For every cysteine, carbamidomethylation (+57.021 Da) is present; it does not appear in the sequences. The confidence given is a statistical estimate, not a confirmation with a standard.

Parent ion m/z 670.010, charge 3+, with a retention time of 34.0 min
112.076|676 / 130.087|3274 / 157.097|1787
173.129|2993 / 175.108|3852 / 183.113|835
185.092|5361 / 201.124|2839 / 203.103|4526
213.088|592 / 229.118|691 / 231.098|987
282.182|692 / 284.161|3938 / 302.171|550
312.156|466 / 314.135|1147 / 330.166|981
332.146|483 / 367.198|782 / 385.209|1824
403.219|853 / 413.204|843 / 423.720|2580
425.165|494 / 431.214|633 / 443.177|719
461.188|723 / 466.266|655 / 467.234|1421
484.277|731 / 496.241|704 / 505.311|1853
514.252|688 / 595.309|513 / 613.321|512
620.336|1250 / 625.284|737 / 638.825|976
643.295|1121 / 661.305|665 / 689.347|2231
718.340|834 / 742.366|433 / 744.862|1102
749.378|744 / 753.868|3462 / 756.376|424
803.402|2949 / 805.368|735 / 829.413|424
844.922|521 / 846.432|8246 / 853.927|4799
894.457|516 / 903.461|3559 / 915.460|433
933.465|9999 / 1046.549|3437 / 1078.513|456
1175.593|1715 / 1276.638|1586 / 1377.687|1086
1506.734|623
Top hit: TTVTVETTEISPEDTTRK (99%)
PTMs: none
Chemical formula: C83H142N22O35
Bonds covered: 13 of 17
Neutral mass: 2007.008 Da
Ion assignments:
- y1-NH3, 130.087
- int(TV-CO), 173.129
- a2, 175.108
- int(TV-H2O), 183.113
- b2-H2O, 185.092
- int(TV), 201.124
- b2, 203.103
- int(ET-H2O), 213.088
- int(VE), 229.118
- int(ET), 231.098
- b3-H2O, 284.161
- b3, 302.171
- int(TVE-H2O), 312.156
- int(SPE), 314.135
- int(TVE), 330.166
- int(ETT), 332.146
- b4-H2O, 385.209
- b4, 403.219
- y7++, 423.720
- int(TVET), 431.214
- int(PEDT), 443.177
- int(ETTE), 461.188
- y8++, 467.234
- b5-H2O, 484.277
- y4, 505.311
- b6-H2O, 613.321
- y5, 620.336
- y11++, 638.825
- y12++, 689.347
- y13-H2O++, 744.862
- y6, 749.378
- y13++, 753.868
- y14++, 803.402
- y7-NH3, 829.413
- y15-H2O++, 844.922
- y7, 846.432
- y15++, 853.927
- y16-H2O++, 894.457
- y16++, 903.461
- y8-H2O, 915.460
- y8, 933.465
- y9, 1046.549
- y10, 1175.593
- y11, 1276.638
- y12, 1377.687
- y13, 1506.734

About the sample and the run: The sample originates from Homo sapiens. Fragmentation was done with HCD.